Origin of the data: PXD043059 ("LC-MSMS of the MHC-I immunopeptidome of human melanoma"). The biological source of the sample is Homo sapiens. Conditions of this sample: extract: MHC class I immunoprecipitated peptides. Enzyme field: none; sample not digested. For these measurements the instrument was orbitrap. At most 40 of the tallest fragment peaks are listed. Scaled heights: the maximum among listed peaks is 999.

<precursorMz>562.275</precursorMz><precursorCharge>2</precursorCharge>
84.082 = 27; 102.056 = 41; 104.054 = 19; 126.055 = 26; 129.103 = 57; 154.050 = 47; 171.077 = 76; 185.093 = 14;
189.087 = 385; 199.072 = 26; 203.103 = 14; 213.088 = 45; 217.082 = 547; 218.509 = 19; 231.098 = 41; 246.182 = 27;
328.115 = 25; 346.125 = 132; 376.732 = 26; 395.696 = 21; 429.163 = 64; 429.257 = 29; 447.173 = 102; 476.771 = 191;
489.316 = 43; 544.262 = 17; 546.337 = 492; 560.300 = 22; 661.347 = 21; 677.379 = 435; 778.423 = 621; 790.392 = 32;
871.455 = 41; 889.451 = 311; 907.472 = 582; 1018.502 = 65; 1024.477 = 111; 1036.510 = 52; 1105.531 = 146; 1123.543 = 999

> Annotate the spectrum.
246.182 = y2 +KV | 489.316 = y4 +SR | 546.337 = y5 +G | 677.379 = y6 +M | 778.423 = y7 +T | 907.472 = y8 +E | 1036.510 = y9 +E | 217.082 = b2 +SE | 346.125 = b3 +E | 447.173 = b4 +T | 889.451 = y8-H2O | 1018.502 = y9-H2O | 199.072 = b2-H2O | 328.115 = b3-H2O | 429.163 = b4-H2O | 189.087 = a2 | 1123.543 = precursor | 203.103 = internal ET-CO | 213.088 = internal ET-H2O | 231.098 = internal ET | 429.257 = internal GSRK | 84.082 = immonium K-NH3 | 102.056 = immonium E | 104.054 = immonium M

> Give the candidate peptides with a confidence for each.
SEETMGSRKV 0.99

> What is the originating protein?
ATP-dependent RNA helicase DDX18 (DDX18, Q9NVP1), residues 44 to 53.

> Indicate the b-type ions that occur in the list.
b2, b3 and b4.

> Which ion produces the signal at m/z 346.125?
The peak at m/z 346.125 comes from b3, that is, the first 3 residues (SEE), charge 1+.